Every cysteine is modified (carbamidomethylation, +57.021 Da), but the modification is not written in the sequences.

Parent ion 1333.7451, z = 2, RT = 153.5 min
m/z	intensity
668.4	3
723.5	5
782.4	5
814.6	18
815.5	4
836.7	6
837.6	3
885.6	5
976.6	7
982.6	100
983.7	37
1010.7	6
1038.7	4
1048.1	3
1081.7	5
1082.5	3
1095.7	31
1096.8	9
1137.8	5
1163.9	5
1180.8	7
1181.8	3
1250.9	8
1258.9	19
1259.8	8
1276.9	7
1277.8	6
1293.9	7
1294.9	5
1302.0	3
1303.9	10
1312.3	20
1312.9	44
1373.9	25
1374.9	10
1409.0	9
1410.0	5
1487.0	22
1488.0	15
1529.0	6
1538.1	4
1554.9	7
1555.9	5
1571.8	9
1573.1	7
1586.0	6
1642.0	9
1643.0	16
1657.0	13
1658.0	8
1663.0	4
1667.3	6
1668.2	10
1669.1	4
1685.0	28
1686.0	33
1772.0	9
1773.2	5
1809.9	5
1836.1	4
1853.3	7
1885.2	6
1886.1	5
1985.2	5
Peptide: not identified
Neutral mass: 2665.476 Da

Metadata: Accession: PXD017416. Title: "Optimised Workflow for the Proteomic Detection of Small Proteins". The sample material stems from Bacillus subtilis subsp. subtilis str. 168. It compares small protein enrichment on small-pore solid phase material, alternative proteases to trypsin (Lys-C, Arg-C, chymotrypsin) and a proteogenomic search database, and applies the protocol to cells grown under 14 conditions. Experimental condition: strain: 168 trp+; material: cells; extract: Lys-C digest; method: LTQ Orbitrap Elite, CID. Proteins were subjected to digestion with trypsin. These are CID spectra. MS2 resolution: low (0.5 m/z tolerance).